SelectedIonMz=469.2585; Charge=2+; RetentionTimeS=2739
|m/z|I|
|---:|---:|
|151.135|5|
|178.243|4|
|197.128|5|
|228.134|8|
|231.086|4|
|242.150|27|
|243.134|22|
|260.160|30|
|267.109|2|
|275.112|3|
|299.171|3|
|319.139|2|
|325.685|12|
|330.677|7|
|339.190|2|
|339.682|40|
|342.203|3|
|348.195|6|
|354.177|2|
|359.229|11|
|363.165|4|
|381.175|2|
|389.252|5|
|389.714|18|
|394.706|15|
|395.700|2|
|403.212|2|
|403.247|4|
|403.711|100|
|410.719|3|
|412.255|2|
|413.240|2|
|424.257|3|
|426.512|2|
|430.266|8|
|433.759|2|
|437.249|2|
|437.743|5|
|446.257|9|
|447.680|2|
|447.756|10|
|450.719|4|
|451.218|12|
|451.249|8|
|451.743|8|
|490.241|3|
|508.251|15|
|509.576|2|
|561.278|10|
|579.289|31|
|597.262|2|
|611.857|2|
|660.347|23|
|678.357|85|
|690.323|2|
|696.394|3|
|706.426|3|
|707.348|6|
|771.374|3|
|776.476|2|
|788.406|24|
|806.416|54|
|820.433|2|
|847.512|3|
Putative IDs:
  EHAGLAVQL, very high
PTMs: none; Chemical formula: C41H68N12O13; Share of listed intensity explained: 75%; Cleavages seen: 5 of 8; Protein match: Rootletin (CROCC, Q5TZA2); Taxon: Homo sapiens
Peak identities:
* 228.134 = internal VQ
* 242.150 = y(2)-H2O
* 243.134 = y(2)-NH3
* 260.160 = y(2)
* 267.109 = b(2)
* 299.171 = internal AVQ
* 330.677 = b(7)-H2O++
* 339.682 = b(7)++
* 342.203 = y(3)-NH3
* 359.229 = y(3)
* 394.706 = b(8)-H2O++
* 403.711 = b(8)++
* 412.255 = y(4)-H2O
* 413.240 = y(4)-NH3
* 430.266 = y(4)
* 490.241 = b(5)-H2O
* 508.251 = b(5)
* 561.278 = b(6)-H2O
* 579.289 = b(6)
* 660.347 = b(7)-H2O
* 678.357 = b(7)
* 788.406 = b(8)-H2O
* 806.416 = b(8)

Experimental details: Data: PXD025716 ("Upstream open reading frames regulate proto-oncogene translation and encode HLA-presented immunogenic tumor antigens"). The sample is from Homo sapiens. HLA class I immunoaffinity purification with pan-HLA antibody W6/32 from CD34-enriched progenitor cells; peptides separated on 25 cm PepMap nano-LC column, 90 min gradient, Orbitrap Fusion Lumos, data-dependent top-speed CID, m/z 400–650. The sample: material: CD34-enriched hematopoietic progenitor cells from mobilized blood; clinical group: benign (no hematological malignancy); extract: HLA class I peptides (W6/32 immunoaffinity); method: nano-LC-MS/MS, Orbitrap Fusion Lumos, CID, positive. The peptides were measured without protease digestion. How were the ions fragmented? By CID.